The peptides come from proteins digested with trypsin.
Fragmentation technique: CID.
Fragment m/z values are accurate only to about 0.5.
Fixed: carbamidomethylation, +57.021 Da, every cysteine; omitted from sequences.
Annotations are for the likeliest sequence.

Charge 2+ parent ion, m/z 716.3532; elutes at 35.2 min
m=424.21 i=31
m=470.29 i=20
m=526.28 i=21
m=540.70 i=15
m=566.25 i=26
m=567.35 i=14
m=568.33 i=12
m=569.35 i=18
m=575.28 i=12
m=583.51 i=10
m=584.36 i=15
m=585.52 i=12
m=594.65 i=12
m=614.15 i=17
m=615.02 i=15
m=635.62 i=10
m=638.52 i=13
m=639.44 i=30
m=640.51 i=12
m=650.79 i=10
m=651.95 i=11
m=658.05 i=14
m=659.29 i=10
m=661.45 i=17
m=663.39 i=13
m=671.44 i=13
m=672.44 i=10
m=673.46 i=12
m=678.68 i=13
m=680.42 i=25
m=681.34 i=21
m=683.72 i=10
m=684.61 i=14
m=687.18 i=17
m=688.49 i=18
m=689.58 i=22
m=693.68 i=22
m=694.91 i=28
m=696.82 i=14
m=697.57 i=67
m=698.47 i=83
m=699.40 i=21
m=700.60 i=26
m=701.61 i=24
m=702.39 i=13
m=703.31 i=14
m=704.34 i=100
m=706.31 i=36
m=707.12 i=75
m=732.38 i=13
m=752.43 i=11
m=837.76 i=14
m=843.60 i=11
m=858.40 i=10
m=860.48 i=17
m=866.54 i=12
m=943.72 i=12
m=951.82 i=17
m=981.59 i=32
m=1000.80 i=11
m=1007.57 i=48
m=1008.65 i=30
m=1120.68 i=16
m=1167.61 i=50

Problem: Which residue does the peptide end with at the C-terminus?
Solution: That is lysine (K).

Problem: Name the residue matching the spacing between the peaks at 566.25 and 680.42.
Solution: The residue mass of asparagine (N) is 114.04, which matches the gap of 114.17.

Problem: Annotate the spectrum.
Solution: 526.28 (y4) | 639.44 (y5 +I) | 752.43 (y6 +I) | 866.54 (y7 +N) | 981.59 (y8 +D) | 1167.61 (y10 +SV) | 584.36 (y10^2) | 566.25 (b5) | 680.42 (b6 +N) | 707.12 (p-H2O^2) | 640.51 (y5 iso1)

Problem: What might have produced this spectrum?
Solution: YTSVDNIIYDTK
Estimated confidence: 99%

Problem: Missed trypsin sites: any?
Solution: Count: 0.

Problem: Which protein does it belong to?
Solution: Lipoteichoic acid synthase 1 (ltaS1, Q797B3), residues 569 to 580.

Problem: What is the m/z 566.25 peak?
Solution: The signal at m/z 566.25 corresponds to b5, namely the first 5 residues (YTSVD), charge 1+.

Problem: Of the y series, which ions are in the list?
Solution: y4, y5, y6, y7, y8 and y10.